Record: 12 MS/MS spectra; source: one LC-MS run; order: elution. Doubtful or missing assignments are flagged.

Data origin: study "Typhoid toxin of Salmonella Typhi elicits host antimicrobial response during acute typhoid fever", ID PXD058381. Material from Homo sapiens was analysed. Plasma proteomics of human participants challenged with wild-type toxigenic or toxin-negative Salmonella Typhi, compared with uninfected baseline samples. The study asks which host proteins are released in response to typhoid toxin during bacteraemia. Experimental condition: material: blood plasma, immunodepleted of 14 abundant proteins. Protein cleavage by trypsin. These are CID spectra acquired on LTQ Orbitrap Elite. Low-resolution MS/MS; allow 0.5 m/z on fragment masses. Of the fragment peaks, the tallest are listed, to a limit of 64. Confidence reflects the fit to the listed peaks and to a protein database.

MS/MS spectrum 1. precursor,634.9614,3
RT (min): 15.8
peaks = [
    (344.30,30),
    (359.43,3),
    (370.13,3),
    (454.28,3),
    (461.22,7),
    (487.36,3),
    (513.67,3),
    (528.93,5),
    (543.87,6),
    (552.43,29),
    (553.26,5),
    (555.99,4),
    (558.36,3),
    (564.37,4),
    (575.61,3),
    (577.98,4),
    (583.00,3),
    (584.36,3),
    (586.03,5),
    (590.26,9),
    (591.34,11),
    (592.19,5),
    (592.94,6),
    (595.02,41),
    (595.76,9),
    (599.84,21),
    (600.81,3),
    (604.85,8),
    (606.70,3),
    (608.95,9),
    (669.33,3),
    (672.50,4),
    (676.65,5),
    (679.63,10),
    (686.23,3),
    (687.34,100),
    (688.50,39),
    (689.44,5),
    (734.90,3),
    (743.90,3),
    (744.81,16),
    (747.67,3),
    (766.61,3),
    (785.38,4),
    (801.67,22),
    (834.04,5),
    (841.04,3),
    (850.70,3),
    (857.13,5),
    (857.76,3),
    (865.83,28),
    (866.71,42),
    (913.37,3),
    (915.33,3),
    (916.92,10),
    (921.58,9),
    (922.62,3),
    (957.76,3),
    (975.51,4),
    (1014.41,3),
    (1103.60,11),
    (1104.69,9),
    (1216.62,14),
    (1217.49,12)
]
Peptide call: ATEDEGS(fo)EQKIPEATNR, probability 0.85 or something else, probability 0.15
Chemical formula: C76H123N23O34; Share of listed intensity explained: 52%; Protein: Antithrombin-III (SERPINC1, P01008); Organism: Homo sapiens
Ion assignments: 461.22 (y4) | 590.26 (y5) | 687.34 (y6) | 344.30 (y6^2) | 679.63 (y12^2) | 743.90 (y13^2) | 801.67 (y14^2) | 865.83 (y15^2) | 552.43 (b10^2) | 1216.62 (b11) | 608.95 (b11^2) | 669.33 (y6-H2O) | 599.84 (b11-H2O^2) | 688.50 (y6 iso1) | 1217.49 (b11 iso1)

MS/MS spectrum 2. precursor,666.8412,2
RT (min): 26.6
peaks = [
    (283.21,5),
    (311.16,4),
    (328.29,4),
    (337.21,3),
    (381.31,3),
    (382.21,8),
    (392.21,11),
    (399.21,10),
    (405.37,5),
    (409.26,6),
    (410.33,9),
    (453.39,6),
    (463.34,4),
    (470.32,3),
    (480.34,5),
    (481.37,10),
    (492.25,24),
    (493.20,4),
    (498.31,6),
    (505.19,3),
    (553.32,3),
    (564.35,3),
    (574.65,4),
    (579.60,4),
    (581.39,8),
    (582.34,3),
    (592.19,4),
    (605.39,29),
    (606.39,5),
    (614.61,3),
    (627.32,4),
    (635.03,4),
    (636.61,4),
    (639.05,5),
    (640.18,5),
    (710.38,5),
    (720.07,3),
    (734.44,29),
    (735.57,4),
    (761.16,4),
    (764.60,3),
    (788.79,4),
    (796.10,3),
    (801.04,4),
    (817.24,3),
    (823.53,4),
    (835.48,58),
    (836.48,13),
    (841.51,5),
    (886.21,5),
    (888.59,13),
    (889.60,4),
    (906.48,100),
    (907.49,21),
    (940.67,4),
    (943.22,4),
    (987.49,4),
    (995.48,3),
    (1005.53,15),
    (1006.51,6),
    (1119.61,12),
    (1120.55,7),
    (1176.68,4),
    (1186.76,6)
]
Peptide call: (fo)-KGNVATEISTER, probability 0.85 or something else, probability 0.15
Chemical formula: C54H93N17O22; Share of listed intensity explained: 73%; Protein: Apolipoprotein B-100 (APOB, P04114); Organism: Homo sapiens
Ion assignments: 405.37 (y3) | 492.25 (y4) | 605.39 (y5) | 734.44 (y6) | 835.48 (y7) | 906.48 (y8) | 1005.53 (y9) | 1119.61 (y10) | 1176.68 (y11) | 328.29 (b3) | 498.31 (b5) | 841.51 (b8) | 987.49 (y9-H2O) | 311.16 (b3-NH3) | 409.26 (b4-H2O) | 410.33 (b4-NH3) | 480.34 (b5-H2O) | 481.37 (b5-NH3) | 581.39 (b6-H2O) | 710.38 (b7-H2O) | 823.53 (b8-H2O) | 399.21 (a4) | 470.32 (a5) | 493.20 (y4 iso1) | 606.39 (y5 iso1) | 735.57 (y6 iso1) | 836.48 (y7 iso1) | 907.49 (y8 iso1) | 1006.51 (y9 iso1) | 1120.55 (y10 iso1)

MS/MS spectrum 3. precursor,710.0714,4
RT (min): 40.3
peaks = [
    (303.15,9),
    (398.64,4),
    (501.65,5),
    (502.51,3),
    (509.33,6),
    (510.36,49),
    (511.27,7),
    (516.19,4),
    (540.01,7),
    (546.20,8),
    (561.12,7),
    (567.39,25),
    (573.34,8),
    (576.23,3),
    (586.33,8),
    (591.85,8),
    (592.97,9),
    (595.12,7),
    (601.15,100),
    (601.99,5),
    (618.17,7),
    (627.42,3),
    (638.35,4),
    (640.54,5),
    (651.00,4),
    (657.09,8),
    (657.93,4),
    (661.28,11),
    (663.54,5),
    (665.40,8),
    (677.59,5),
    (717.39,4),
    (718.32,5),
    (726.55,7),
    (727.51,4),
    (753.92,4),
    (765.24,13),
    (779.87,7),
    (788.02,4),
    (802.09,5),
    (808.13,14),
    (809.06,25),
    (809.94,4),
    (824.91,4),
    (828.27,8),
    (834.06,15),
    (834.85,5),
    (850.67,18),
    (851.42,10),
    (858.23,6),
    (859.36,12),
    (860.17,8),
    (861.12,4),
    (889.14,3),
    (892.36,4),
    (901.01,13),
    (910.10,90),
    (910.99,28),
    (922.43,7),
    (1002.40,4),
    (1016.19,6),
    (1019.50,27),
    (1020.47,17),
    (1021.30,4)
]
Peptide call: C(pyrocam)THKGRPGPQPWC(cam)ATTPNFDQDQR, probability 0.35 or something else, probability 0.65
Ion assignments: 303.15 (y2) | 546.20 (y4) | 661.28 (y5) | 922.43 (y7) | 1019.50 (y8) | 809.06 (b14^2) | 910.10 (b16^2) | 850.67 (b15-H2O^2) | 901.01 (b16-H2O^2) | 601.15 (b16-H2O^3) | 510.36 (b4 or y8^2) | 567.39 (b5 or b15-H2O^3) | 1020.47 (y8 iso1)

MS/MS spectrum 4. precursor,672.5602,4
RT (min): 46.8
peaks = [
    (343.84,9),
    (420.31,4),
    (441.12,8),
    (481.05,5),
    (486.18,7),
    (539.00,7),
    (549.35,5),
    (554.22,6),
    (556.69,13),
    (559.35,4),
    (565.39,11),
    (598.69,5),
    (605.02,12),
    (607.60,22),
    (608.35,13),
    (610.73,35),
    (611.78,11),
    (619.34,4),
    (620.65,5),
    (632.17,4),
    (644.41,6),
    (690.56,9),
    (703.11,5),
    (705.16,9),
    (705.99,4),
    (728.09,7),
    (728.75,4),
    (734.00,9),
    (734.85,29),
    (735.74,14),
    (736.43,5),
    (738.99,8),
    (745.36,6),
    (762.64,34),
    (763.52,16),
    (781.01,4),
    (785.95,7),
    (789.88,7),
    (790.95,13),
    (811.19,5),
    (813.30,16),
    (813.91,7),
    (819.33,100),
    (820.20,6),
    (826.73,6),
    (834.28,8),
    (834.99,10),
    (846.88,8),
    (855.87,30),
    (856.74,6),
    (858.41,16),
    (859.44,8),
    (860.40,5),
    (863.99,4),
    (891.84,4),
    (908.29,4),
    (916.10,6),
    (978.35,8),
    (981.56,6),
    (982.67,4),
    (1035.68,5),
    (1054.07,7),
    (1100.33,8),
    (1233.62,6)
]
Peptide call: C(pyrocam)TLKPC(cam)DYPDIKHGGLYHENMR, probability 0.70 or something else, probability 0.30
Ion assignments: 420.31 (y3) | 549.35 (y4) | 343.84 (y5^2) | 728.09 (y12^2) | 834.28 (y14^2) | 610.73 (y15^3) | 734.85 (y18^3) | 486.18 (b4) | 858.41 (b7) | 1233.62 (b10) | 834.99 (b14^2) | 565.39 (b5-H2O) | 859.44 (b7 iso1)

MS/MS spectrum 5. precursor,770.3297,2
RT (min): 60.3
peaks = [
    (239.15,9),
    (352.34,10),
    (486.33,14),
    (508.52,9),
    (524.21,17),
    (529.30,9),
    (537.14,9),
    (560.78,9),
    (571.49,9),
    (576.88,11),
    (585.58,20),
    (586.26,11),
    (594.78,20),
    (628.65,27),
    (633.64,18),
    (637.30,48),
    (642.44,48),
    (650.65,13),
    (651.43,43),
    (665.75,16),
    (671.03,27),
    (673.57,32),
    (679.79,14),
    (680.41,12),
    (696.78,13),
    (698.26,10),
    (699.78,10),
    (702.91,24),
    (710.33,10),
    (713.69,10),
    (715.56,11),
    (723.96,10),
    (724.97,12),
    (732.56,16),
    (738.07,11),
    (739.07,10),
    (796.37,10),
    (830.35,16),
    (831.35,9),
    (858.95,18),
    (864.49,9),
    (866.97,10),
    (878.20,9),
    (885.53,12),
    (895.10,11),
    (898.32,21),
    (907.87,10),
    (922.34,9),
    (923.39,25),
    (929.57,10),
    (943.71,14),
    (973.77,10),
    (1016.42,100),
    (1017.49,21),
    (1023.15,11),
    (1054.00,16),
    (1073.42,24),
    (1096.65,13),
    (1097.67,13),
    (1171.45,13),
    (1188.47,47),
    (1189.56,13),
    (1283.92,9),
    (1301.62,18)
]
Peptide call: YHQDTQGWGDIGY, probability 0.99
Chemical formula: C69H90N18O23; Share of listed intensity explained: 36%; Protein: N-acetylmuramoyl-L-alanine amidase (PGLYRP2, Q96PD5); Organism: Homo sapiens; Cleavage: one end was not made by the enzyme
Ion assignments: 239.15 (y2) | 524.21 (y5) | 710.33 (y6) | 830.35 (b7) | 1016.42 (b8) | 1073.42 (b9) | 1188.47 (b10) | 1301.62 (b11) | 651.43 (b11^2) | 1171.45 (b10-NH3) | 642.44 (b11-H2O^2) | 679.79 (b12^2 or y12-H2O^2) | 831.35 (b7 iso1) | 1017.49 (b8 iso1) | 1189.56 (b10 iso1)

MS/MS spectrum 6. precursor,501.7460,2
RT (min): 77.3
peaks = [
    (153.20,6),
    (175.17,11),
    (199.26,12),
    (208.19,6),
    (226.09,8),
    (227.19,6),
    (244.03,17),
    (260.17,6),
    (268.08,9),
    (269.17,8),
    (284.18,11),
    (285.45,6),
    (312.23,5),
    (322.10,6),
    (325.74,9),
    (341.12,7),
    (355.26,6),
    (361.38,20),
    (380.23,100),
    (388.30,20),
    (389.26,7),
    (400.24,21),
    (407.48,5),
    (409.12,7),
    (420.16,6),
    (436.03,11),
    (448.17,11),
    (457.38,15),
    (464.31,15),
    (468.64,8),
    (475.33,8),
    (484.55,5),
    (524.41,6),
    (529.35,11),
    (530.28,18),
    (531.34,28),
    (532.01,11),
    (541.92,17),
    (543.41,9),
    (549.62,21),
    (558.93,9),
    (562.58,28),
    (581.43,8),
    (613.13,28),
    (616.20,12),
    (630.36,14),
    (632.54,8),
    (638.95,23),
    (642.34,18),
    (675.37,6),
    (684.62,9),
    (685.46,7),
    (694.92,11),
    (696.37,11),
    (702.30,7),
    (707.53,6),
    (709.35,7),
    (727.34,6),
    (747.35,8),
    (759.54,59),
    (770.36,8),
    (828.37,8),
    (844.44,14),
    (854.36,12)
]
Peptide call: (fo)-SQPMGLWR, probability 0.75 or S(fo)QPMGLWR, probability 0.10
Protein: Zinc-alpha-2-glycoprotein (AZGP1, P25311); Organism: Homo sapiens
Ion assignments (best match): 175.17 (y1) | 361.38 (y2) | 531.34 (y4) | 759.54 (y6) | 380.23 (y6^2) | 244.03 (b2) | 341.12 (b3) | 529.35 (b5) | 642.34 (b6) | 828.37 (b7) | 457.38 (y3-NH3) | 226.09 (b2-H2O)

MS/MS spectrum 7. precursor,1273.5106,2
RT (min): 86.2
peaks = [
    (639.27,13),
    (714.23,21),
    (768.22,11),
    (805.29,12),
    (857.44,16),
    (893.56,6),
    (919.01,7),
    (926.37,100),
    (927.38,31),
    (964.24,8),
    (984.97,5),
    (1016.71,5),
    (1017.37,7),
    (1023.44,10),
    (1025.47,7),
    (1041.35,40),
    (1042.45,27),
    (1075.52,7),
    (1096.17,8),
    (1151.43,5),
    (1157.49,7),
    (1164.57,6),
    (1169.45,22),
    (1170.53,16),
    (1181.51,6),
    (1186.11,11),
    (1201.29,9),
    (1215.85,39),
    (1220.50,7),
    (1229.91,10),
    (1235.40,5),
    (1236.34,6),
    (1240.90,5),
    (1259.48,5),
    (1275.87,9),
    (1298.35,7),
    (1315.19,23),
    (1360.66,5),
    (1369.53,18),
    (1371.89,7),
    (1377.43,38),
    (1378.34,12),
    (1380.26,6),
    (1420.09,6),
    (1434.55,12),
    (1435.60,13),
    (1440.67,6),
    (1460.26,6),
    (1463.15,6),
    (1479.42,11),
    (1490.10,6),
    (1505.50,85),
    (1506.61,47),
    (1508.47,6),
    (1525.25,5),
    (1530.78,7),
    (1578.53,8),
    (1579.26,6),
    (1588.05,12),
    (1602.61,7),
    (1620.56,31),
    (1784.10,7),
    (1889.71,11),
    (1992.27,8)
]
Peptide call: (fo)-EVVSLTEAC(cam)C(cam)AEGADPDC(cam)YDTR, probability 0.90
Chemical formula: C101H156N28O43S3; Share of listed intensity explained: 67%; Protein: Vitamin D-binding protein (GC, P02774); Organism: Homo sapiens
Ion assignments: 714.23 (y5) | 926.37 (y7) | 1041.35 (y8) | 1169.45 (y10) | 1298.35 (y11) | 1369.53 (y12) | 1889.71 (y16) | 1096.17 (y19^2) | 857.44 (b8) | 1017.37 (b9) | 1377.43 (b12) | 1434.55 (b13) | 1505.50 (b14) | 1620.56 (b15) | 1023.44 (y8-H2O) | 1151.43 (y10-H2O) | 1186.11 (y21-H2O^2) | 639.27 (b6-H2O) | 768.22 (b7-H2O) | 1602.61 (b15-H2O) | 1220.50 (a11) | 927.38 (y7 iso1) | 1042.45 (y8 iso1) | 1170.53 (y10 iso1) | 1378.34 (b12 iso1) | 1435.60 (b13 iso1) | 1506.61 (b14 iso1)

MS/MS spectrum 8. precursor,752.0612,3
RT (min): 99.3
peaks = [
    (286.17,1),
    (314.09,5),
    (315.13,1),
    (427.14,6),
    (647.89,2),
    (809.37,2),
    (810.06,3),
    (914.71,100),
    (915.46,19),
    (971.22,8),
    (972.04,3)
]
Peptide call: (fo)-GEVLPLPEANFPSFPLPHHK, probability 0.35 or something else, probability 0.65
Ion assignments: 809.37 (y14^2) | 914.71 (y16^2) | 971.22 (y17^2) | 647.89 (y17^3) | 314.09 (b3) | 427.14 (b4) | 286.17 (a3)

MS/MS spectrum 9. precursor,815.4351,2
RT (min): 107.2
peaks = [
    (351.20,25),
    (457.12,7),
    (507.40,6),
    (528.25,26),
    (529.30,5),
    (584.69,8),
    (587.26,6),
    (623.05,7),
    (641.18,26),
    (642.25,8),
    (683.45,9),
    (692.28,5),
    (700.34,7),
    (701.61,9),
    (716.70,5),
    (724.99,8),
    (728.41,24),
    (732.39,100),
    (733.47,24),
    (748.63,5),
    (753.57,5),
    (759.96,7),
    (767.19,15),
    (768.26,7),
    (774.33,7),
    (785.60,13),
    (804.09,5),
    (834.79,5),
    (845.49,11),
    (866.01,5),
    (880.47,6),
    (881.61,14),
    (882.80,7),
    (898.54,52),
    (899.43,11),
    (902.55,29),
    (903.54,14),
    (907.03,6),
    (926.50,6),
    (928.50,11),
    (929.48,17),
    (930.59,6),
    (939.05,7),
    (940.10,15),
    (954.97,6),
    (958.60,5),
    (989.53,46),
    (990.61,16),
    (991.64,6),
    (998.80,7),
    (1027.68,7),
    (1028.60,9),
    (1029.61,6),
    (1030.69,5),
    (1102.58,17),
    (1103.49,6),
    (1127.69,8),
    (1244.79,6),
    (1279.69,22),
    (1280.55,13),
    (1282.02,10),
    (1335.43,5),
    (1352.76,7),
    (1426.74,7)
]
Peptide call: (fo)-LSNNALSGLPQGVFGK, probability 0.85 or something else, probability 0.15
Chemical formula: C72H116N20O23; Share of listed intensity explained: 60%; Protein: Carboxypeptidase N subunit 2 (CPN2, P22792); Organism: Homo sapiens
Ion assignments: 351.20 (y3) | 507.40 (y5) | 732.39 (y7) | 845.49 (y8) | 902.55 (y9) | 989.53 (y10) | 1102.58 (y11) | 587.26 (y12^2) | 701.61 (y14^2) | 457.12 (b4) | 528.25 (b5) | 728.41 (b7) | 898.54 (b9) | 1279.69 (b13) | 1426.74 (b14) | 880.47 (b9-H2O) | 700.34 (a7) | 529.30 (b5 iso1) | 733.47 (y7 iso1) | 899.43 (b9 iso1) | 903.54 (y9 iso1) | 990.61 (y10 iso1) | 1103.49 (y11 iso1) | 1280.55 (b13 iso1)

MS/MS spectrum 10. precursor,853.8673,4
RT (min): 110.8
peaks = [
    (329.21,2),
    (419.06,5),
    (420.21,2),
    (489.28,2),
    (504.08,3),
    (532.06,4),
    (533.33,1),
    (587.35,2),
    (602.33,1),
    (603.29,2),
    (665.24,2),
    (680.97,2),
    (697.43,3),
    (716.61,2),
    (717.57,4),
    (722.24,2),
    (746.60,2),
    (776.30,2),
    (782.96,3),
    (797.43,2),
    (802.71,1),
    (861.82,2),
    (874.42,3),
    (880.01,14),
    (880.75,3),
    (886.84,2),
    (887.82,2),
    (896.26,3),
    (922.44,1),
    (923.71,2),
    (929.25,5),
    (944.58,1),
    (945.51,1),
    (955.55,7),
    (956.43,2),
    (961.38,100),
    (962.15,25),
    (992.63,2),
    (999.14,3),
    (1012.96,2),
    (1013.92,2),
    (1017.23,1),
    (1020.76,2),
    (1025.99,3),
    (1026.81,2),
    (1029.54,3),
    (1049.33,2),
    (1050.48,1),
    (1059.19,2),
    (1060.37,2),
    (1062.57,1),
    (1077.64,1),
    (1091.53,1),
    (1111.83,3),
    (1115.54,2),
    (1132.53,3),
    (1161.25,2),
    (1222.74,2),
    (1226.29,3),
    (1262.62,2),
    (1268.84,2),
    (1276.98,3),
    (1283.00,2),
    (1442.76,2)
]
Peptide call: C(pyrocam)C(cam)DLPFPEQAC(cam)C(cam)AEEEKLTFINDLC(cam)GPR, probability 0.40 or something else, probability 0.60
Ion assignments: 489.28 (y4) | 880.01 (y22^3) | 961.38 (y24^3) | 419.06 (b3) | 532.06 (b4) | 776.30 (b6) | 420.21 (b3 iso1)

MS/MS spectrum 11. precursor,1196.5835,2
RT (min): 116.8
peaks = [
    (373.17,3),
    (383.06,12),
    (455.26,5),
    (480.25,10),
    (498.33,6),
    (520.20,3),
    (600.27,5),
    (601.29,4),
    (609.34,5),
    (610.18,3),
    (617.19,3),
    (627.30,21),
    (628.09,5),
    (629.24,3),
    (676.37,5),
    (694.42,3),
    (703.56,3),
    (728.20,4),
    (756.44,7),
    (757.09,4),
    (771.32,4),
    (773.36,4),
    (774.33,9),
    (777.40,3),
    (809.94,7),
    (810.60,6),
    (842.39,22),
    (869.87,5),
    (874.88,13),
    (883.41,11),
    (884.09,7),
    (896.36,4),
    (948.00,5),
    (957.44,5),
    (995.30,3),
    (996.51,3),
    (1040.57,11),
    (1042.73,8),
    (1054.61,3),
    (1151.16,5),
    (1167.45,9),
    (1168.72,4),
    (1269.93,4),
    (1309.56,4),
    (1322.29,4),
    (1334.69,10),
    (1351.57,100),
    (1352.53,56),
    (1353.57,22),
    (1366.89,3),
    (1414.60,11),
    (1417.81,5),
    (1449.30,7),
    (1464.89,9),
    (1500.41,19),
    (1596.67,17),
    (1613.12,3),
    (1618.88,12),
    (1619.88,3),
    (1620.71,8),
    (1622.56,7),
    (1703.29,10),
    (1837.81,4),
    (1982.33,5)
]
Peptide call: (fo)-LLQDEFPGIPSPLDAAVEC(cam)HR, probability 0.80 or something else, probability 0.20
Ion assignments: 771.32 (y6) | 842.39 (y7) | 957.44 (y8) | 1167.45 (y10) | 1351.57 (y12) | 676.37 (y12^2) | 1464.89 (y13) | 1618.88 (y15) | 809.94 (y15^2) | 883.41 (y16^2) | 948.00 (y17^2) | 383.06 (b3) | 498.33 (b4) | 627.30 (b5) | 774.33 (b6) | 455.26 (y3-NH3) | 1334.69 (y12-NH3) | 480.25 (b4-H2O) | 609.34 (b5-H2O) | 756.44 (b6-H2O) | 1417.81 (b13-H2O) | 874.88 (y16-H2O^2 or y16-NH3^2) | 1352.53 (y12 iso1) | 1619.88 (y15 iso1)

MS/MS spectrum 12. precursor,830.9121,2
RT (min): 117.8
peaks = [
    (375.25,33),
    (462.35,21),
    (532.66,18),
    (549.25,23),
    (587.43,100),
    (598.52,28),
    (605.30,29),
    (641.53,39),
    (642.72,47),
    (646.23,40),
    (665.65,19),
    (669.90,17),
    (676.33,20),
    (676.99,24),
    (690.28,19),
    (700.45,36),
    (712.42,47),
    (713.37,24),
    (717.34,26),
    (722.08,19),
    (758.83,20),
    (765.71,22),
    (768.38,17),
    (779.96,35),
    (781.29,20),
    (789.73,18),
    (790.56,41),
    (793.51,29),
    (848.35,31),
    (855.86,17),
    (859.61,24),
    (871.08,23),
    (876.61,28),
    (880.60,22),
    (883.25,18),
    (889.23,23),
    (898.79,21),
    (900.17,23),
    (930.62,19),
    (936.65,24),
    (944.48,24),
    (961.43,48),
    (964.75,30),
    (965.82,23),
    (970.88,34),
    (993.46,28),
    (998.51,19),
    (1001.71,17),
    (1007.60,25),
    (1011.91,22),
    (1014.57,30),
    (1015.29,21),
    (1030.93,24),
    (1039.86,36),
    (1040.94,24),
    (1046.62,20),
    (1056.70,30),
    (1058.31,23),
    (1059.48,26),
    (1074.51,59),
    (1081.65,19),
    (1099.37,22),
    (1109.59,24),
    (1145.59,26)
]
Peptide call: (fo)-MEEVEAMLLPETLK, probability 0.40 or something else, probability 0.60
Ion assignments: 587.43 (y5) | 700.45 (y6) | 944.48 (y8) | 646.23 (b5) | 717.34 (b6) | 848.35 (b7) | 961.43 (b8) | 1074.51 (b9)